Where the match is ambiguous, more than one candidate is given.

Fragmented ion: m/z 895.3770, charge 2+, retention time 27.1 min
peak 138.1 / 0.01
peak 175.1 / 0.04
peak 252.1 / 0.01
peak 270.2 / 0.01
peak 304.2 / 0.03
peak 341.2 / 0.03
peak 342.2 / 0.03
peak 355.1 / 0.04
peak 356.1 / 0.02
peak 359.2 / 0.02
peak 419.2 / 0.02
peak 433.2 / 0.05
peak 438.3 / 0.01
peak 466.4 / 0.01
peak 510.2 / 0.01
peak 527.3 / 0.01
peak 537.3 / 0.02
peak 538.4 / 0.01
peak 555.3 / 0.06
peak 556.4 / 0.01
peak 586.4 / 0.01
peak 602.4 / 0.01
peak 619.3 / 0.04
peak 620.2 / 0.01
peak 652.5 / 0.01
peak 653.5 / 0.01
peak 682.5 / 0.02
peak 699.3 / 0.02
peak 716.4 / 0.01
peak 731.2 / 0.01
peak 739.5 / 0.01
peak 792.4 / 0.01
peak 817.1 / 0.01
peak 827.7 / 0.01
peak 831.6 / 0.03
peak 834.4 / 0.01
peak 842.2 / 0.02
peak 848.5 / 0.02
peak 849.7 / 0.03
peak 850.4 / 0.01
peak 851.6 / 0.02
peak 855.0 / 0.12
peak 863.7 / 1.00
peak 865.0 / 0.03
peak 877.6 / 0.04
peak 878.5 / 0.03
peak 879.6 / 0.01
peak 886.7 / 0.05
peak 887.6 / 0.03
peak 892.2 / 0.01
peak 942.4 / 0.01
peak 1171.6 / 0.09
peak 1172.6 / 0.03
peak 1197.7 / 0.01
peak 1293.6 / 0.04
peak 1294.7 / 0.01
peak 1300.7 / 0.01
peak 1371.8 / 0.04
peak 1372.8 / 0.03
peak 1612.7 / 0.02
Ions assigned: {"y(1) +R": 175.1, "y(3) +EE": 433.2, "y(6) +WND": 848.5, "y(9) +PPE": 1171.6, "y(11) +AE": 1371.8, "b(3) +RM[Oxidation]D": 419.2, "b(5) +AE": 619.3, "b(8) +PPE": 942.4, "b(6)-NH3": 699.3, "b(5) iso1": 620.2, "y(9) iso1": 1172.6, "y(11) iso1": 1372.8}
First choice: RM[Oxidation]DAEPPEWNDEER, 99%
Precursor error: +1.2 ppm; Neutral mass: 1788.739 Da; Order not shown by the fragments: R1-D3, A4-E5, P6-E8, W9-D11

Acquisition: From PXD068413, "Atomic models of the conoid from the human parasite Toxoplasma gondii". The sample derives from Toxoplasma gondii. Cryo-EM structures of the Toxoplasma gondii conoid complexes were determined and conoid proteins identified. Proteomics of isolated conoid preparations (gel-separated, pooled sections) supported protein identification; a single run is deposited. Enzymatic digestion was performed using trypsin. Mass spectrometer used: Orbitrap Eclipse. Fragments were measured at unit resolution, so match them within 0.5 m/z.